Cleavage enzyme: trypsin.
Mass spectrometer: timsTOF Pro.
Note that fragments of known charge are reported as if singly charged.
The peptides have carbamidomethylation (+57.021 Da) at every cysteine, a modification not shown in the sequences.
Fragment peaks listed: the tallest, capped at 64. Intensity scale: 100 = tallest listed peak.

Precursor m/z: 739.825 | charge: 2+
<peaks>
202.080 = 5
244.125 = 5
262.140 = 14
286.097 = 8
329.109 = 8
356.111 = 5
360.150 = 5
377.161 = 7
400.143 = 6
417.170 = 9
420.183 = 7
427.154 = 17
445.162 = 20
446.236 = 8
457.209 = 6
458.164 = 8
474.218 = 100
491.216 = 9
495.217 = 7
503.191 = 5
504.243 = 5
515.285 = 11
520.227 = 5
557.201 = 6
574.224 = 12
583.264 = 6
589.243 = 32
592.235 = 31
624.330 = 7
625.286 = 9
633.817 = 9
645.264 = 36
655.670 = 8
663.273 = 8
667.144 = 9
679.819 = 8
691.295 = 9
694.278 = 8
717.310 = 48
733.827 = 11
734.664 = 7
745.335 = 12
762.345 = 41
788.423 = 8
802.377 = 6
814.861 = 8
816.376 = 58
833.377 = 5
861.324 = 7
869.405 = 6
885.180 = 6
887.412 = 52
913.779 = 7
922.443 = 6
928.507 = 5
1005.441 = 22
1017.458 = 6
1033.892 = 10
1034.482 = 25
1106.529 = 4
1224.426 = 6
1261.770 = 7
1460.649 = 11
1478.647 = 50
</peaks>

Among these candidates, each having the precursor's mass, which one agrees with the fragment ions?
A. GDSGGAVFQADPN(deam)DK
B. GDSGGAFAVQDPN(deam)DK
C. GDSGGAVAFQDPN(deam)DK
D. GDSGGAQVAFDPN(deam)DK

Candidate B. b and y ions with a match: 8 for A, 13 for B, 9 for C and 7 for D.

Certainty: almost certain
Assignments:
244.125,y2-H2O
262.140,y2
377.161,y3
427.154,b6-H2O
445.162,b6
474.218,y4
574.224,b7-H2O
589.243,y5
592.235,b7
645.264,b8-H2O
663.273,b8
717.310,y6
762.345,b9
816.376,y7
869.405,y8-H2O
887.412,y8
1005.441,b11
1017.458,y9-NH3
1034.482,y9
1478.647,precursor